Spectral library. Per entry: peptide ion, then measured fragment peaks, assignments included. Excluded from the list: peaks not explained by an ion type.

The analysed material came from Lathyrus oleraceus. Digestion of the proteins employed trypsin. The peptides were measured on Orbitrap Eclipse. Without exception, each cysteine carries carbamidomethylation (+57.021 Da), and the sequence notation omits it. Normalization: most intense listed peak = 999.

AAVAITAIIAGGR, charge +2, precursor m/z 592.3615
86.10 508 immonium L/I
175.12 335 y1
242.15 281 b3
289.16 87 y3
313.19 320 b4
360.20 137 y4
473.28 172 y5
586.37 240 y6
657.41 366 y7
758.45 999 y8
871.54 486 y9
942.58 490 y10
ID confidence: confident

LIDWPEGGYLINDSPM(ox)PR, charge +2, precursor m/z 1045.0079
159.09 260 immonium W
199.18 213 a2
227.10 76 int(PE)
227.18 106 b2
272.17 104 y2
274.12 190 int(DW-CO)
302.11 103 int(DW)
342.20 748 b3
500.29 303 a4
516.26 122 y4
528.28 106 b4
539.30 124 y5-CH4SO
603.30 376 y5
617.29 134 int(PEGGYL)
749.37 107 y14-CH4SO^2+
768.37 158 y7-CH4SO
781.37 855 y14^2+
832.36 408 y7
842.41 84 y15-CH4SO^2+
874.41 266 y15^2+
881.45 99 y8-CH4SO
945.45 264 y8
994.53 132 y9-CH4SO
1031.48 72 b9
1058.53 280 y9
1157.60 94 y10-CH4SO
1214.63 70 y11-CH4SO
1221.59 103 y10
1271.64 201 y12-CH4SO
1278.61 123 y11
1335.64 333 y12
1464.67 176 y13
1497.73 842 y14-CH4SO
1561.73 999 y14
ID confidence: confident

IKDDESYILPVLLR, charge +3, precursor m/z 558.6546
136.07 73 immonium Y
169.13 46 int(PV-CO)
175.12 167 y1
197.13 38 int(PV)
288.20 20 y2
299.21 185 y5^2+
310.21 36 int(LPV)
355.75 18 y6^2+
384.26 19 y3-NH3
401.29 98 y3
500.36 350 y4
580.38 31 y5-NH3
597.41 999 y5
601.28 31 b5
670.31 20 b6-H2O
688.32 39 b6
710.49 149 y6
823.39 25 a7
823.58 43 y7
833.37 65 b7-H2O
851.38 309 b7
936.47 38 a8
946.46 40 b8-H2O
964.46 262 b8
1077.55 22 b9
ID confidence: confident

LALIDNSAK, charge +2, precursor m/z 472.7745
84.08 109 immonium K-NH3
86.10 999 immonium L/I
129.10 160 y1-H2O
130.09 65 y1-NH3
147.11 113 y1
157.13 457 a2
185.13 297 b2
199.18 128 int(LI-CO)
201.12 19 y2-NH3
218.15 52 y2
227.18 26 int(LI)
230.08 26 int(DN)
298.21 59 b3
299.10 34 int(DNS-H2O)
305.18 96 y3
317.11 30 int(DNS)
342.20 19 int(LID)
343.16 23 int(IDN)
402.20 29 y4-NH3
419.23 181 y4
430.19 24 int(IDNS)
517.23 43 y5-NH3
534.25 428 y5
629.32 22 y6-H2O
647.34 455 y6
742.41 20 y7-H2O
760.42 496 y7
831.45 249 y8
ID confidence: confident